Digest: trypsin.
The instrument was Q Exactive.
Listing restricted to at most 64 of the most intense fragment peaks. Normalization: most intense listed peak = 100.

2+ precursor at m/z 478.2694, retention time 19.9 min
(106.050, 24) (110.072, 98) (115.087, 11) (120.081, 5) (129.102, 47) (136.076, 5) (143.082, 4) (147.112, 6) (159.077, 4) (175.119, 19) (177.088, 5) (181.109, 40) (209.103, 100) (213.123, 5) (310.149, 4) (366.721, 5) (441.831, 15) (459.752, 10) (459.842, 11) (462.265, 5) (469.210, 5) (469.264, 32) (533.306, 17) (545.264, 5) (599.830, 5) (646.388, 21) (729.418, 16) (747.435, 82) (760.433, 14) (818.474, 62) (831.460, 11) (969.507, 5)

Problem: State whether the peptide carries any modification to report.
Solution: No.

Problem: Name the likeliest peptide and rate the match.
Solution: HATLATVSR
Certainty: almost certain
Next best: none

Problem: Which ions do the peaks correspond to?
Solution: 110.072 imm H, 175.119 y1, 181.109 a2, 209.103 b2, 310.149 b3, 462.265 y4, 469.264 precursor-18(2+), 533.306 y5, 646.388 y6, 729.418 y7-18, 747.435 y7, 818.474 y8

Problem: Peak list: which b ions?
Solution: b2 and b3.